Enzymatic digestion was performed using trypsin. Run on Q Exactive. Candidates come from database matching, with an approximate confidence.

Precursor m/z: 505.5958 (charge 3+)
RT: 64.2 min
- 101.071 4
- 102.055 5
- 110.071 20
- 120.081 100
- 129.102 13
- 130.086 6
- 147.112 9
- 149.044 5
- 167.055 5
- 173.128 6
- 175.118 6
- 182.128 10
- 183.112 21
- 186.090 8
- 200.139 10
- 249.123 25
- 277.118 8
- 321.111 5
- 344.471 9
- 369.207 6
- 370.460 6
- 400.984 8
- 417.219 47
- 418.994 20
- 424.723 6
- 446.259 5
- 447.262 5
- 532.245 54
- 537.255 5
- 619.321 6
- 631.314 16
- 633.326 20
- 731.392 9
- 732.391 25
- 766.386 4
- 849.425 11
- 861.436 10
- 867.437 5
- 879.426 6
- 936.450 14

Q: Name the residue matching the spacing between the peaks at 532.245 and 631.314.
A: Between the peaks lies a gap of 99.069, matching valine (V), for which the residue mass is 99.068.

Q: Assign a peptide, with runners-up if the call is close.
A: QVLTHGFTVDGQGR, probability 99%

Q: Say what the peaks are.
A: 101.071 (a1), 110.071 (imm. H), 120.081 (imm. F), 175.118 (y1), 200.139 (a2), 249.123 (FT internal), 417.219 (y4), 532.245 (y5), 537.255 (y10^2+), 619.321 (b6-NH3), 631.314 (y6), 766.386 (b7-NH3), 867.437 (b8-NH3), 879.426 (y8), 936.450 (y9)